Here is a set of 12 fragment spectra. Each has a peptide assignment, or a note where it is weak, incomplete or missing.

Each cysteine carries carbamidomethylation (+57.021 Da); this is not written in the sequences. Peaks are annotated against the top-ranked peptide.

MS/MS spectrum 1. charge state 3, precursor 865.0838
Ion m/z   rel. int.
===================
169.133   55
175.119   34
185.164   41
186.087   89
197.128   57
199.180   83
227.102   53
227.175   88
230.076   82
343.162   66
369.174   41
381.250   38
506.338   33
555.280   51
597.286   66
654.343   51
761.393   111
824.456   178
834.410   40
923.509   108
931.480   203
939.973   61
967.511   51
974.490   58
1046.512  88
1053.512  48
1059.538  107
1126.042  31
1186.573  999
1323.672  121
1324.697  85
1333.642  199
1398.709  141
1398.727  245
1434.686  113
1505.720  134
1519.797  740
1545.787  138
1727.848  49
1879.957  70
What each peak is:
m/z 230.076: b2+
m/z 343.162: b3+
m/z 506.338: y4+
m/z 931.480: y15-NH3++
m/z 939.973: y15++
m/z 1126.042: y18++
Putative IDs:
1. NDLNEEPQHFTHYAIYDFIVK: 60%

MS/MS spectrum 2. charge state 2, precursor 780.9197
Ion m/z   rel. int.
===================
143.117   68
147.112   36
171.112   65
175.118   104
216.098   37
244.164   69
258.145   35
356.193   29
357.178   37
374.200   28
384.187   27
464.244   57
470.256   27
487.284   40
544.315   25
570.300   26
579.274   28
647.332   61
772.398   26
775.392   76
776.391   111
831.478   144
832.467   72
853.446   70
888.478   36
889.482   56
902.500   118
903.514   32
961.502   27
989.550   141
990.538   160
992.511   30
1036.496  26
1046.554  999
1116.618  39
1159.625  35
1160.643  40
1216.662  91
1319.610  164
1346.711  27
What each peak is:
m/z 143.117: a2+
m/z 171.112: b2+
m/z 175.118: y1+
m/z 216.098: internal GSA
m/z 258.145: b3+
m/z 384.187: b5-H2O+
m/z 544.315: y5+
m/z 772.398: p-NH3++
m/z 831.478: y8+
m/z 902.500: y9+
m/z 989.550: y10+
m/z 1046.554: y11+
m/z 1159.625: y12+
m/z 1216.662: y13+
Putative IDs:
1. LGSSGLGSASSIQAAVR: 99%
Bond coverage: 10 of 16

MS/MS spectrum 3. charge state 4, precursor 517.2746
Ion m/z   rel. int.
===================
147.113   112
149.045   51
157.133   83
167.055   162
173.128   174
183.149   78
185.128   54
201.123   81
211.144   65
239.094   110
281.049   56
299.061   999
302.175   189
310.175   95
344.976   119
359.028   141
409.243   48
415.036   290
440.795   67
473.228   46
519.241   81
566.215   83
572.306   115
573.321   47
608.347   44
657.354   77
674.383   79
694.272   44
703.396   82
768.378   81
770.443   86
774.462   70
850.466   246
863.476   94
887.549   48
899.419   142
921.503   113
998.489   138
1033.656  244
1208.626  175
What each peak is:
m/z 147.113: y1+
m/z 608.347: y6+
m/z 768.378: y7+
m/z 899.419: y8+
m/z 998.489: y9+
m/z 1208.626: y11+
Putative IDs:
1. EKGETLLSPLVMCGPHGLK: 90%
Bond coverage: 6 of 18

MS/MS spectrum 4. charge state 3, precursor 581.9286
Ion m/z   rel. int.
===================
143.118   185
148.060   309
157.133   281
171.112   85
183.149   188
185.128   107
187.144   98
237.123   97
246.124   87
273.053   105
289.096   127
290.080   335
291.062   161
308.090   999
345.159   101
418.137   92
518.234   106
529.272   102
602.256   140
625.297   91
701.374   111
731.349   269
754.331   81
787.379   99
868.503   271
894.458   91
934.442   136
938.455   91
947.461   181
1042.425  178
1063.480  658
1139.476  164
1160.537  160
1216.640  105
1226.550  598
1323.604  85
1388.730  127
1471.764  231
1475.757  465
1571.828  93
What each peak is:
m/z 148.060: y1+
m/z 157.133: a2+
m/z 185.128: b2+
m/z 289.096: internal CQ
m/z 290.080: y2-H2O+
m/z 308.090: y2+
m/z 345.159: b3+
m/z 418.137: internal CQE
m/z 518.234: y4+
m/z 602.256: b5+
m/z 787.379: b7+
m/z 934.442: b8+
m/z 1063.480: b9+
m/z 1226.550: b10+
m/z 1323.604: b11+
Putative IDs:
1. AICQEGKFEYPICE: 99%
Bond coverage: 10 of 13

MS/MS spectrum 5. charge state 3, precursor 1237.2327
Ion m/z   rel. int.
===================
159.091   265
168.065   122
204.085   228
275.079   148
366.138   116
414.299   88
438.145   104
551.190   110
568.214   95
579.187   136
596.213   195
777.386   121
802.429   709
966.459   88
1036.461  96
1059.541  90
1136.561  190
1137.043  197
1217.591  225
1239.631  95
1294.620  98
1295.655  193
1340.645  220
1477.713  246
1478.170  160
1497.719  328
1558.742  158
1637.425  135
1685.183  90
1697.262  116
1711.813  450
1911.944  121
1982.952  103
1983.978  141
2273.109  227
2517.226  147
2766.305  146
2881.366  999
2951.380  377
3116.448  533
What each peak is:
m/z 159.091: Imm-W
m/z 438.145: internal CNY
m/z 568.214: a5+
m/z 579.187: b5-NH3+
m/z 596.213: b5+
m/z 802.429: y7+
m/z 1295.655: y11+
m/z 1497.719: y13+
m/z 1711.813: y15+
m/z 1911.944: y17+
m/z 1982.952: y18+
m/z 2766.305: y24+
m/z 2951.380: y26+
Putative IDs:
1. GTCNYYANSYSFWLATVDVSDMFSKPQSETLK: 90%
Bond coverage: 9 of 31

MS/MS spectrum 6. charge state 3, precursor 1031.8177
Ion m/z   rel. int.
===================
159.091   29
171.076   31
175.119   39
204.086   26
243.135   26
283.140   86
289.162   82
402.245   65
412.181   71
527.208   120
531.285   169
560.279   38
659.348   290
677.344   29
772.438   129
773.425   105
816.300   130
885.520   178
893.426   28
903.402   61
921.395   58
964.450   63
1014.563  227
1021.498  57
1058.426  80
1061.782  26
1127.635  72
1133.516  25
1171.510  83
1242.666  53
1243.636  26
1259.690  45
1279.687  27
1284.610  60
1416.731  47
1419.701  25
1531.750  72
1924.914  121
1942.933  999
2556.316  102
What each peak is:
m/z 175.119: y1+
m/z 243.135: internal LE
m/z 283.140: internal PGQ
m/z 289.162: y2+
m/z 402.245: y3+
m/z 412.181: internal PGQE
m/z 527.208: internal PGQED
m/z 531.285: y4+
m/z 659.348: y5+
m/z 772.438: y6+
m/z 885.520: y7+
m/z 903.402: b8-H2O+
m/z 921.395: b8+
m/z 1014.563: y8+
m/z 1021.498: y18++
m/z 1127.635: y9+
m/z 1133.516: b10-H2O+
m/z 1242.666: y10+
m/z 1416.731: y12+
m/z 1531.750: y13+
m/z 1924.914: y17-H2O+
m/z 1942.933: y17+
Putative IDs:
1. VMSEMLTEMVPGQEDSSDLELLQELNR: 99%
Bond coverage: 15 of 26

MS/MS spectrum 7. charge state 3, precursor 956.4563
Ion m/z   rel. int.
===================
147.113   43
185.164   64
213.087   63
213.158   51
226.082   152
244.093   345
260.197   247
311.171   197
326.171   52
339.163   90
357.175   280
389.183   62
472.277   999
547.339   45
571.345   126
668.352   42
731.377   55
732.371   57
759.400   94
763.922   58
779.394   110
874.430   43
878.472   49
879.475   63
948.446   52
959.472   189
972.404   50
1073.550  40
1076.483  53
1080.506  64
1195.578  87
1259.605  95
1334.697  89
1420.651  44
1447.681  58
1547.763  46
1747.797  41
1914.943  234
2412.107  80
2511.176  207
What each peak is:
m/z 147.113: y1+
m/z 185.164: internal IV-CO
m/z 213.087: internal PD
m/z 213.158: internal IV
m/z 226.082: b2-H2O+
m/z 244.093: b2+
m/z 260.197: y2+
m/z 326.171: internal PDL
m/z 339.163: b3-H2O+
m/z 357.175: b3+
m/z 472.277: y4+
m/z 571.345: y5+
m/z 731.377: y6+
m/z 1259.605: y11+
m/z 2412.107: y21+
m/z 2511.176: y22+
Putative IDs:
1. ENIVSEQAHILVDCGEDNLCVPDLK: 90%
Bond coverage: 9 of 24

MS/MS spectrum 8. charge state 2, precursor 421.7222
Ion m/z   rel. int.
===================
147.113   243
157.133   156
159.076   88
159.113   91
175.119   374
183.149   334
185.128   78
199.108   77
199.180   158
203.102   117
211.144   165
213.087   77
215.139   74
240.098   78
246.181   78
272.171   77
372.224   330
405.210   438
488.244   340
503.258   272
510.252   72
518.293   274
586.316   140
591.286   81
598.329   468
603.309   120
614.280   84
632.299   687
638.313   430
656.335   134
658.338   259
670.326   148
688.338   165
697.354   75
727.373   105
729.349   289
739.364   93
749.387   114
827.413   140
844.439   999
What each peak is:
m/z 175.119: y1+
m/z 183.149: a2+
m/z 211.144: b2+
m/z 272.171: y2+
m/z 488.244: y4+
m/z 632.299: y6+
m/z 729.349: y7+
Putative IDs:
1. LPSGSEPR: 95%
Bond coverage: 5 of 7

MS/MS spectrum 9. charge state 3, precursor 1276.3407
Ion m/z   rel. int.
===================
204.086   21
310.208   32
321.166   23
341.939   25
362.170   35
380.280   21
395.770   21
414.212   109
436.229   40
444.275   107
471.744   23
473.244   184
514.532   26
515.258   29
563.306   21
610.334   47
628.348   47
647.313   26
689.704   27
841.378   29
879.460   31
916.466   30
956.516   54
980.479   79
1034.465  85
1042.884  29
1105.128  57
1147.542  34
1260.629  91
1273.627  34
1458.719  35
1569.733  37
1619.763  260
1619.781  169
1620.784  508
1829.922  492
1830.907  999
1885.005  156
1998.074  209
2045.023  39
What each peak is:
m/z 414.212: b3+
m/z 473.244: y4+
m/z 515.258: b4+
m/z 610.334: b5-H2O+
m/z 628.348: b5+
m/z 647.313: y6+
m/z 956.516: b8+
m/z 1034.465: y9+
m/z 1147.542: y10+
m/z 1260.629: y11+
m/z 1273.627: b11+
m/z 1619.781: y14+
m/z 1829.922: y16+
m/z 1885.005: b17+
m/z 1998.074: b18+
Putative IDs:
1. YLHTLQSLSTEKPSTVVLPLPFDLLNCLSSPSNR: 90%
Bond coverage: 13 of 33

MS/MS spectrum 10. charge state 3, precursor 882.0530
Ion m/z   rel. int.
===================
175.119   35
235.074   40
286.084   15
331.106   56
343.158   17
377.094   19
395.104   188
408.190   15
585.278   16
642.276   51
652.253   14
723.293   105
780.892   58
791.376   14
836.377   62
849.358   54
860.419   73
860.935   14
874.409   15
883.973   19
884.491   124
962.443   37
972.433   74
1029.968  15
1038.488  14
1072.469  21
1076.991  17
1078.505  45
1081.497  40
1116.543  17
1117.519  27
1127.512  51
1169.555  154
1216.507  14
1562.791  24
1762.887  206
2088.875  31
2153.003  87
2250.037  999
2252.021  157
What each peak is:
m/z 235.074: b2+
m/z 331.106: b3-CH4SO+
m/z 377.094: b3-H2O+
m/z 395.104: b3+
m/z 585.278: y10++
m/z 652.253: y5+
m/z 723.293: y6+
m/z 791.376: y14++
m/z 836.377: y7+
m/z 1076.991: y19++
m/z 1169.555: y10+
m/z 2153.003: y19+
m/z 2250.037: y20+
Putative IDs:
1. M[+15.9949]SCPPLNCSPDSLPVHIAGQCCK: 90%
Bond coverage: 8 of 22

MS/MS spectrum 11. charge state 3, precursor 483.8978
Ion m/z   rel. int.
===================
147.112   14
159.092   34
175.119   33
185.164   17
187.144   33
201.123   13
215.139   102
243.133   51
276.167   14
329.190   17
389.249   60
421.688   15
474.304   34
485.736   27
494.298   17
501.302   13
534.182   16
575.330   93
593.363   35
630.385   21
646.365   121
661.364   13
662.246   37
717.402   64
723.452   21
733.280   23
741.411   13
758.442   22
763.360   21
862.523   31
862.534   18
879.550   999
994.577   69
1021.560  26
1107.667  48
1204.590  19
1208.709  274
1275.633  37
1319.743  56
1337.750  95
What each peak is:
m/z 159.092: Imm-W
m/z 175.119: y1+
m/z 276.167: y2+
m/z 389.249: y3+
m/z 534.182: b5+
m/z 575.330: y4+
m/z 646.365: y5+
m/z 662.246: b6+
m/z 717.402: y6+
m/z 733.280: b7+
Putative IDs:
1. AEM[+15.9949]ADQAAAWLTR: 99%
Bond coverage: 8 of 12

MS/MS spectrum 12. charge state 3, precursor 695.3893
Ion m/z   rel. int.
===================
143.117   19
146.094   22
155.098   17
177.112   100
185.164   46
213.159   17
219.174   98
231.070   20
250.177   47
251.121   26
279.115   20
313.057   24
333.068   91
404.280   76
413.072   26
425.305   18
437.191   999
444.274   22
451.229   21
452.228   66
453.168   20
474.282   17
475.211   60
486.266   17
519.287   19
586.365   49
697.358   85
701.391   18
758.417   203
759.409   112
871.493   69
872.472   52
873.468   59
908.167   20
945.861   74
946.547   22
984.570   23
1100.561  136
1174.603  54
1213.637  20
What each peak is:
m/z 486.266: b9++
m/z 586.365: y5+
m/z 701.391: y6+
m/z 758.417: y7+
m/z 871.493: y8+
m/z 872.472: b8+
m/z 873.468: b8+ iso1
m/z 984.570: y9+
m/z 1100.561: b10+
m/z 1213.637: b11+
Putative IDs:
1. ARPAFSELVEILGDLLQGR: 90%
Bond coverage: 7 of 18

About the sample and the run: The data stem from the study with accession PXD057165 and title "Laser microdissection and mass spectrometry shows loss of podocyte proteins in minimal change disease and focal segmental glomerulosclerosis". Sample from Homo sapiens. Proteolysis was carried out with trypsin. Acquisition was done on Q Exactive.